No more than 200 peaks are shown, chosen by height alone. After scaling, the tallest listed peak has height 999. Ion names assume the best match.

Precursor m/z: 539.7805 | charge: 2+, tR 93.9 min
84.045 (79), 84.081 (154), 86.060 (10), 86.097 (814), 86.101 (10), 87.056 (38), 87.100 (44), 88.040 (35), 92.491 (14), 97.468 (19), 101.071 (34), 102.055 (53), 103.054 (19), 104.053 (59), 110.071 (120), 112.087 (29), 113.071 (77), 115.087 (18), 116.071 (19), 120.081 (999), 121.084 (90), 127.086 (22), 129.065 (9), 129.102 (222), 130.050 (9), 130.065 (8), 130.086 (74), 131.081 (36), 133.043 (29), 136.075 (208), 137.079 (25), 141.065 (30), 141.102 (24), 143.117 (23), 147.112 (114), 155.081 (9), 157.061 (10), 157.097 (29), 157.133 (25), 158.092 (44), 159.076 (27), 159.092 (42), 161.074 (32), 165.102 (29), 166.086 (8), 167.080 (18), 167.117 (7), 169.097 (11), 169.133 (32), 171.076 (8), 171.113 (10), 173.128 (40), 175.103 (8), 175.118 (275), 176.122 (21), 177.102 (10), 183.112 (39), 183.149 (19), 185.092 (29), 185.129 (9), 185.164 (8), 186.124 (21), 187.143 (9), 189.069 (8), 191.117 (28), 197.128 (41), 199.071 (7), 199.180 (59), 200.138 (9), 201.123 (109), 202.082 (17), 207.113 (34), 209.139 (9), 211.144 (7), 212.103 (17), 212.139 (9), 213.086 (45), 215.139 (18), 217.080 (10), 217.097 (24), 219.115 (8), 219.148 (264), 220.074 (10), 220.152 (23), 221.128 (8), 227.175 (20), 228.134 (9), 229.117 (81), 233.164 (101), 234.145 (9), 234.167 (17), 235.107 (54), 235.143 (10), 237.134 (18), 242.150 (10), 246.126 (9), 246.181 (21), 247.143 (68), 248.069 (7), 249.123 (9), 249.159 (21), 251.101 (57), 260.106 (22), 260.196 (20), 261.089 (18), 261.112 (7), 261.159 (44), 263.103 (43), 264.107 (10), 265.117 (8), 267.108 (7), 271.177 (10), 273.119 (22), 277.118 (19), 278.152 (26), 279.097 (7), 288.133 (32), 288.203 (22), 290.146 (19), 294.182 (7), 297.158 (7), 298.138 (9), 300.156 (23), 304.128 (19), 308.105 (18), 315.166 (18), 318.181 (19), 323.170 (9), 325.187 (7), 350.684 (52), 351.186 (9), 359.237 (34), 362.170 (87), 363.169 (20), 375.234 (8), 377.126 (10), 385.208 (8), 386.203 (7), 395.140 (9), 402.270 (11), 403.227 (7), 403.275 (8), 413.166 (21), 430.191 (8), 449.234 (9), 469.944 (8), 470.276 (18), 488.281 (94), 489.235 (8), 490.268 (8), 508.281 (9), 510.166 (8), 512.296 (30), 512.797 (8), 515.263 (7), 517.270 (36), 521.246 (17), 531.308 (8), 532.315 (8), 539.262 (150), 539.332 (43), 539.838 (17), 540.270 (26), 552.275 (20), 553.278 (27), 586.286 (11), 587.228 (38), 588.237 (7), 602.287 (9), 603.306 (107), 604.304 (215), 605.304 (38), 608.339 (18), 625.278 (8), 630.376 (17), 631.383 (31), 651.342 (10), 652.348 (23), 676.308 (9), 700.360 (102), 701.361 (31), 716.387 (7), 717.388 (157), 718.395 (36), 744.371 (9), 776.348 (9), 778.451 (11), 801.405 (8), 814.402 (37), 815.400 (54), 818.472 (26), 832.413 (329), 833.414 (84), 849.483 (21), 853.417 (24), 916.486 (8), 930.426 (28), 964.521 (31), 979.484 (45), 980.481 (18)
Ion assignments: y1 = 175.118 | y2 = 290.146 | y3 = 403.227 | y4 = 517.270 | y5 = 604.304 | y6 = 717.388 | y7 = 832.413 | y8 = 979.484 | b2 = 247.143 | b3 = 362.170 | y1-NH3 = 158.092 | y2-NH3 = 273.119 | y3-NH3 = 386.203 | y6-NH3 = 700.360 | y6-NH3^2 = 350.684 | y7-H2O = 814.402 | a2 = 219.148 | internal-IS-CO = 173.128 | internal-IS-H2O = 183.112 | internal-NL-CO = 200.138 | internal-IS = 201.123 | internal-SN = 202.082 | internal-NL = 228.134 | internal-DI = 229.117 | internal-FD-CO = 235.107 | internal-FD = 263.103 | internal-ISN-H2O = 297.158 | internal-ISN = 315.166 | internal-DISN = 430.191 | imm(L/I) = 86.097 | imm(N) = 87.056 | imm(D) = 88.040 | imm(R-NH3) = 112.087 | imm(F) = 120.081 | imm(L/I)+i = 87.100 | imm(F)+i = 121.084 | y1+i = 176.122 | a2+i = 220.152 | internal-FD+i = 264.107 | y6-NH3^2+i = 351.186 | y5+i = 605.304 | y6-NH3+i = 701.361 | y6+i = 718.395 | y7+i = 833.414 | y8+i = 980.481
Best candidate: VFDISNLDR (prob. 99%)
Modified residues: none
Calculated monoisotopic mass: 1077.5455 Da
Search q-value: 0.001
From protein: Creatine kinase U-type, mitochondrial (Ckmt1, P30275)
Position in protein: 367-375
Peptide ends: one end was not made by the enzyme
Order not shown by the fragments: none

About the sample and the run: Species of origin: Mus musculus. Sample conditions: genotype: wild type. Protease for the digest: trypsin. The spectra come from Q Exactive Plus, and fragmentation was by HCD.